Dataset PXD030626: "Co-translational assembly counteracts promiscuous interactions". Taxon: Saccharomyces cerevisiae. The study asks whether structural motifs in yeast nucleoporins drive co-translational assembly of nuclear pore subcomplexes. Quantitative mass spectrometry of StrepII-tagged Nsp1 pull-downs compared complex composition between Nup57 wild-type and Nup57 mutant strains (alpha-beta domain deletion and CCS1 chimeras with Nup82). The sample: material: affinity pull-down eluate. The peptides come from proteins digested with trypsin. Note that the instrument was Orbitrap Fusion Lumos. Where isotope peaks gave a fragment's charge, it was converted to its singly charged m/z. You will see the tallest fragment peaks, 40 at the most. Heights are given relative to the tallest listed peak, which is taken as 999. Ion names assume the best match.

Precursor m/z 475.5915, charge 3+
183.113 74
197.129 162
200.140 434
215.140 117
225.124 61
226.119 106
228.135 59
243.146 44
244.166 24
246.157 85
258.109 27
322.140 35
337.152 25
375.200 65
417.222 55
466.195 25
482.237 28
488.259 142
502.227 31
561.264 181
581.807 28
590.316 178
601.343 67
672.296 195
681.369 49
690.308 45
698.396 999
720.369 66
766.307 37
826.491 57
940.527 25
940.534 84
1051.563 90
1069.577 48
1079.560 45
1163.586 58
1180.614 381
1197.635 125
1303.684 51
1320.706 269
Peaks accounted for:
200.140 a2+
228.135 b2+
243.146 int(NK)
258.109 int(QE)
417.222 y3+
488.259 y4+
590.316 y10-H2O++
601.343 y5+
681.369 y6-NH3+
698.396 y6+
826.491 y7+
940.534 y8+
1051.563 y9-H2O+
1069.577 y9+
1180.614 y10-NH3+
1197.635 y10+
Putative IDs:
  NIQENKPLAQNR, 0.99
Modified residues: none | Chemical formula: C59H101N21O20 | Precursor error: -0.4 ppm | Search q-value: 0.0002 | Species: Saccharomyces cerevisiae | Measured neutral mass: 1423.753 Da | Order taken from the database: N1-I2, Q10-R12